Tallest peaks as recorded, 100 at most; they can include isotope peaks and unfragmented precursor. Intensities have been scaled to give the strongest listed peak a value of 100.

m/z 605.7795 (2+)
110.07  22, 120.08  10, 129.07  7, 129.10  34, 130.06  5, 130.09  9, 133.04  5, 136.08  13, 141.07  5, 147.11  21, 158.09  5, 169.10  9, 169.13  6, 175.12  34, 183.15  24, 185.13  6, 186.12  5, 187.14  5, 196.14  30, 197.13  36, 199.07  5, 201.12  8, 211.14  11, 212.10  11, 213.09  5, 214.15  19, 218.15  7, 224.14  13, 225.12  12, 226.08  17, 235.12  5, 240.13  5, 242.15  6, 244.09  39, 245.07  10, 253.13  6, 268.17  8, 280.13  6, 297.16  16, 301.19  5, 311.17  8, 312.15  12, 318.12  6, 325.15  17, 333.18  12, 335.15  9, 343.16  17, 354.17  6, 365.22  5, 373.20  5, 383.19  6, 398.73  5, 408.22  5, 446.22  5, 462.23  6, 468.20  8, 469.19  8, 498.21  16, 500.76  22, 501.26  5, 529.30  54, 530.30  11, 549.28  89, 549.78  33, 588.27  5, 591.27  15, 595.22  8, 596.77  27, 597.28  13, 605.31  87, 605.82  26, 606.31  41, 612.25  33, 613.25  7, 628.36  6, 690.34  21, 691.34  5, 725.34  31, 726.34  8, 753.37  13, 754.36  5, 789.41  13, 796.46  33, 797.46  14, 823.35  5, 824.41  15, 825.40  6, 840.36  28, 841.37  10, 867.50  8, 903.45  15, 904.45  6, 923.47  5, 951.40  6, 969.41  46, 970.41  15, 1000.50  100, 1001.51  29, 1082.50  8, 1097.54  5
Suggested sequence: QLEDLNYC[+57.0215]R, 99%
Modifications: carbamidomethylation on C8 | Chemical formula: C50H79N15O18S | Theoretical neutral mass: 1209.5448 Da | From protein: Nuclear pore complex protein Nup88 (Nup88, Q8CEC0) | Protein positions: 607-615 | Order taken from the database: none
Marked peaks:
y1 175.12
y2 335.15
y3 498.21
y4 612.25
y5 725.34
y6 840.36
y7 969.41
y8 1082.50
b2 242.15
y1-17 158.09
y2-17 318.12
y4-17 595.22
y7-18 951.40
b2-18 224.14
b2-17 225.12
b3-17 354.17
b4-18 468.20
b4-17 469.19
a2 214.15
precursor-18^2+ 596.77
int. DLN 343.16
imm(C(cam)) 133.04
imm(Y) 136.08
precursor-18^2+ M+1 597.28
y5 M+1 726.34
y6 M+1 841.37
y7 M+1 970.41
Further peaks fit a co-eluting peptide: LPPNVVEESAR/2 at m/z 605.82, with b2 211.14, y4 462.23, y5 591.27, y6 690.34, y7 789.41, y8 903.45, y9 1000.50

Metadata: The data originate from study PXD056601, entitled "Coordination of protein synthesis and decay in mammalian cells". Taxonomy: Mus musculus. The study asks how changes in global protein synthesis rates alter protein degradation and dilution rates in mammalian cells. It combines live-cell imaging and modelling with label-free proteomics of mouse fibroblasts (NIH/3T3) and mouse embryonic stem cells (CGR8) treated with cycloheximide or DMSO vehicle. Protease for the digest: trypsin. Setup: Orbitrap Exploris 480, HCD.